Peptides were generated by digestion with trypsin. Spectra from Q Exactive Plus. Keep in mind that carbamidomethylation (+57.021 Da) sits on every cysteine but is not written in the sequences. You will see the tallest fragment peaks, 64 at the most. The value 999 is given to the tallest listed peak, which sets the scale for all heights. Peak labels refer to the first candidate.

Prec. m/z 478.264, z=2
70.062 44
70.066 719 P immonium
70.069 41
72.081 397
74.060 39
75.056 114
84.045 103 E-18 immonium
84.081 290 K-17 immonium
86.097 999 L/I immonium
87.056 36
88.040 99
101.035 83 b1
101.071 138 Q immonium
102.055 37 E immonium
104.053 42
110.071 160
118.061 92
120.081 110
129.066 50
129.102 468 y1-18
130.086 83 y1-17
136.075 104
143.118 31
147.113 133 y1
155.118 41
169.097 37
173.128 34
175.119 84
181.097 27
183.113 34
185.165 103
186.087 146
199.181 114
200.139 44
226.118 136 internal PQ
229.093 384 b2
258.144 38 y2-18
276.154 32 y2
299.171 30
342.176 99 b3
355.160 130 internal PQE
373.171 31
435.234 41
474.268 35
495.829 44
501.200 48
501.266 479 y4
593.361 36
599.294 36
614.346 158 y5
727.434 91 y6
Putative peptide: [+43.0058]-GQLLPQEK
Confidence: highly likely, 90%
Also possible: none found
Calculated mass: 954.5134 Da